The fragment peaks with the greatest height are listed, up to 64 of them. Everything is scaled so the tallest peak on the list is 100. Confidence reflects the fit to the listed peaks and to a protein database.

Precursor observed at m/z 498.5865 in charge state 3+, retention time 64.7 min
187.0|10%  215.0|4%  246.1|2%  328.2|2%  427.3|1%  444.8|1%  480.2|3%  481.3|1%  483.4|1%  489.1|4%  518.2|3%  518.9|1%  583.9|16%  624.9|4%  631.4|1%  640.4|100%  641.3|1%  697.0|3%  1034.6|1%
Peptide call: TLLMFDQFHDVK (0.99)
Elemental formula: C69H104N16O19S; Calculated monoisotopic mass: 1492.7384 Da; Error: -0.5 ppm; Explained intensity: 91%; Bonds covered: 5 of 11; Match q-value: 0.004; Residues whose order the peaks leave open: F5-D10, V11-K12
Ions assigned: a2 (187.0); b2 (215.0); y2 (246.1); b3 (328.2); y4-H2O (480.2); y8^2 (518.2); y9^2 (583.9); b10^2 (624.9); y10^2 (640.4); y11^2 (697.0)

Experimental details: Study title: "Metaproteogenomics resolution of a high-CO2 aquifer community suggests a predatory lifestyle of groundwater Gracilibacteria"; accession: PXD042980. Conditions of this sample: organism: groundwater microbial community; material: filtered groundwater biomass; setting: high-CO2 cold-water geyser groundwater; extract: SDS protein extract, in-gel tryptic digest. The digesting enzyme was trypsin. Mass spectrometer: LTQ Orbitrap Elite. Fragmentation method: CID. MS2 resolution: low (0.5 m/z tolerance).